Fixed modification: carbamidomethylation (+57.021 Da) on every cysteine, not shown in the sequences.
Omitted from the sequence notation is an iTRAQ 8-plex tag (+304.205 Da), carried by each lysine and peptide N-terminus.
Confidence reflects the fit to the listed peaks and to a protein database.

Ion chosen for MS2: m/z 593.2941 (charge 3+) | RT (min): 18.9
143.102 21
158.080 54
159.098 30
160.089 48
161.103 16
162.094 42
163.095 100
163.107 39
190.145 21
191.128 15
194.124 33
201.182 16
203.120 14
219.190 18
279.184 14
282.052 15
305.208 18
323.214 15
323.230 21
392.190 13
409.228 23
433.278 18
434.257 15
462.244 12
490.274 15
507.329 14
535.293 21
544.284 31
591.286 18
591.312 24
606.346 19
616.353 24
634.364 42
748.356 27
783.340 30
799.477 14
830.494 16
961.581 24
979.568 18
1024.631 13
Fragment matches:
tag ion: 305.21
y3: 409.23
b1: 434.26
b2: 535.29
b3-H2O: 616.35
b3: 634.36
y7: 783.34
b5-H2O: 830.49
Candidates, best first:
1. ETVITM(+15.99)SGDDHPR	0.90
Modifications: oxidation on M6
Mass error: -0.8 ppm
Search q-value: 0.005
Protein match: EGF-like domain-containing protein (LRP1, A0ABI7YCZ1)
Location: 2323-2335
Stretches of unproven order: I4-M6, S7-D10, H11-R13

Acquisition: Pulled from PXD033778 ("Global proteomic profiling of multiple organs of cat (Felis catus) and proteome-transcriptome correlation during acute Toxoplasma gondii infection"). Sample source (organism): Felis catus. Conditions of this sample: time: 7 days post-infection. The proteins had been digested by trypsin. Data acquired on TripleTOF 5600.